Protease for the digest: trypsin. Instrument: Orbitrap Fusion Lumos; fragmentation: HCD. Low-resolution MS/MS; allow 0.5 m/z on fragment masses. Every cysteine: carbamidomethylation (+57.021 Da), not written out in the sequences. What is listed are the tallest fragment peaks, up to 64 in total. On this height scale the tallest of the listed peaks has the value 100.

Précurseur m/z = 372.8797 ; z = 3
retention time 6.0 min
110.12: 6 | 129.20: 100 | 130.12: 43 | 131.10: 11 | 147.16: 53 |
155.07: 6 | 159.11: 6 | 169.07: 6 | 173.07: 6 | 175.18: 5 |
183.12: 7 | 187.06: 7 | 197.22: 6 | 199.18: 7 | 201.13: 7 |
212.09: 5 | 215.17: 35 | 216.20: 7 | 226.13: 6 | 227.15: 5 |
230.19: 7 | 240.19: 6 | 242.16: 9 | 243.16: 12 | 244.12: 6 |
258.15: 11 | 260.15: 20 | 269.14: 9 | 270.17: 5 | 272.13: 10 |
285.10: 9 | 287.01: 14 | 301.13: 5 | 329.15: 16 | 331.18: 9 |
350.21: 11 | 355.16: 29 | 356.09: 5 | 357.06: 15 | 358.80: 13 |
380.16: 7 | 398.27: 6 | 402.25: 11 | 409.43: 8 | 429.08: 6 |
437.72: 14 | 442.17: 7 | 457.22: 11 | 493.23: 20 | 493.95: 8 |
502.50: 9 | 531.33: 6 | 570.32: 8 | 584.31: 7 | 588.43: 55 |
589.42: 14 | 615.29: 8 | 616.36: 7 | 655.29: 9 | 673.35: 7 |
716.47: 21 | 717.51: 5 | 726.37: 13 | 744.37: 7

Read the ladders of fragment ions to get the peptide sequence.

The precursor is at m/z 372.8797, its charge is 3+, and its neutral mass is 1115.617 Da.

Series: y; read from: C-terminus; start: water plus a proton (19.018):
y1 147.16: +128.14 = K/Q
y2 260.15: +112.99 = L/I
y3 331.18: +71.03 = A
y4 402.25: +71.07 = A
y5 531.33: +129.08 = E
y6 588.43: +57.10 = G
y7 716.47: +128.04 = K/Q
Interval from the last y ion to the full peptide (MH+): 400.15 = residues not identified by this step

Together the steps give [400.15 Da](K/Q)GEAAL(K/Q), with each open stretch written as its mass. L is written for L/I.

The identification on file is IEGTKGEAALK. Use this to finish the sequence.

IEGT accounts for the 400.15 gap (calc. 400.196).
Peptide mass: 1115.619 Da (calculated).

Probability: 99%
Peak assignments: y1 +K at 147.16 | y2 +L at 260.15 | y3 +A at 331.18 | y4 +A at 402.25 | y5 +E at 531.33 | y6 +G at 588.43 | y7 +K at 716.47 | y8++ +T at 409.43 | y9++ +G at 437.72 | y10++ +E at 502.50 | b2 +IE at 243.16 | y1-H2O at 129.20 | y2-H2O at 242.16 | y6-H2O at 570.32 | a2 at 215.17 | a3 at 272.13 | y6 13C at 589.42 | y7 13C at 717.51